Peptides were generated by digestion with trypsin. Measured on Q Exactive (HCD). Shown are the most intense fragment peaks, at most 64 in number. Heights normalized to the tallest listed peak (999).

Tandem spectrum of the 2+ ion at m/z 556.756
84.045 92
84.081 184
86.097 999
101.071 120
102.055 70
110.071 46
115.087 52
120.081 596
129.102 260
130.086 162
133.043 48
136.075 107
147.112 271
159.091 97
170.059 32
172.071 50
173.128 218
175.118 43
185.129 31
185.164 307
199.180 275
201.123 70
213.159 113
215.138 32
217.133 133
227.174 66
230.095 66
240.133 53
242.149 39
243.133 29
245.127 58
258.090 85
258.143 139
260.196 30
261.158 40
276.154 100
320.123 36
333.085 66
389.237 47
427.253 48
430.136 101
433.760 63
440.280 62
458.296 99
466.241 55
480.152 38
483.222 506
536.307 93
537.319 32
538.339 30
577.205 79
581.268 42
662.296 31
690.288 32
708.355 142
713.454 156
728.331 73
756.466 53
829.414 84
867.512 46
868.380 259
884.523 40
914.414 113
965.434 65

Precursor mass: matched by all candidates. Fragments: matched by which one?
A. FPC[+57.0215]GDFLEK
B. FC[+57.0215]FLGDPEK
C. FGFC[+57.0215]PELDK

A. Matched b and y ions: 10 for A, 4 for B and 3 for C.

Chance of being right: 99%
Peak labels: immonium E-18 84.045 | immonium K-17 84.081 | immonium L/I 86.097 | immonium E 102.055 | immonium F 120.081 | y1-18 129.102 | y1-17 130.086 | immonium C(cam) 133.043 | y1 147.112 | int. LE-28 215.138 | a2 217.133 | int. PC[+57.0215]-28 230.095 | int. LE 243.133 | b2 245.127 | int. PC[+57.0215] 258.090 | y2-18 258.143 | int. FL 261.158 | y2 276.154 | int. GDF 320.123 | int. C[+57.0215]GD 333.085 | y3 389.237 | int. PC[+57.0215]GD 430.136 | int. C[+57.0215]GDF 480.152 | y8^2 483.222 | y4 536.307 | b5 577.205 | int. PC[+57.0215]GDFL 690.288 | y6 708.355 | y7 868.380 | y8 965.434